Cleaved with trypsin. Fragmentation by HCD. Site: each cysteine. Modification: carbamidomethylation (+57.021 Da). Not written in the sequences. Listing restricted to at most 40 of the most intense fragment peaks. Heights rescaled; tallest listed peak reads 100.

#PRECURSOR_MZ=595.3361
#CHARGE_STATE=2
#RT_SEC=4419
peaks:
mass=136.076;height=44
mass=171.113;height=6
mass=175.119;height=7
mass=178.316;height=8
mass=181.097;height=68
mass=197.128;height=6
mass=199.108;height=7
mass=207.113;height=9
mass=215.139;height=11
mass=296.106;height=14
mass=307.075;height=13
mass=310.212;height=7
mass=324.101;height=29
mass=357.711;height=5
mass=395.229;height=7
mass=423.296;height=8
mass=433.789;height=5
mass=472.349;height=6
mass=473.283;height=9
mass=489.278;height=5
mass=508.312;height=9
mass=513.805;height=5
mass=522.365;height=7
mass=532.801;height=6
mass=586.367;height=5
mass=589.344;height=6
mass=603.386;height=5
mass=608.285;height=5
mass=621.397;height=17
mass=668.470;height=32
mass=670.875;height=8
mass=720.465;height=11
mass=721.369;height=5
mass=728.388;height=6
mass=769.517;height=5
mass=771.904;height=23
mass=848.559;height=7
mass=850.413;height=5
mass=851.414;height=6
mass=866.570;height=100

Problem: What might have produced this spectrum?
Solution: YCPTPVLLVK - near certain, 99%

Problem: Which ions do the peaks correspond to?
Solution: [(136.076, "Imm-Y"), (171.113, "internal PT-28"), (181.097, "internal PT-18"), (197.128, "internal PV"), (199.108, "internal PT"), (296.106, "a2"), (310.212, "internal PVL"), (324.101, "b2"), (395.229, "internal PTPV"), (423.296, "internal PVLL"), (433.789, "y8^2"), (472.349, "y4"), (508.312, "internal PTPVL"), (513.805, "y9^2"), (522.365, "internal PVLLV"), (621.397, "internal PTPVLL"), (668.470, "y6"), (769.517, "y7"), (848.559, "y8-18"), (866.570, "y8")]

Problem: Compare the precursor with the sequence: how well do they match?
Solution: The m/z should be 595.3361 in theory, so the error is 0.0 ppm.

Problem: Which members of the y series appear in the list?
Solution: y4, y6, y7, y8 and y9.

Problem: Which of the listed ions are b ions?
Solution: b2.

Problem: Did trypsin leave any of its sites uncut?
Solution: Missed sites: 0.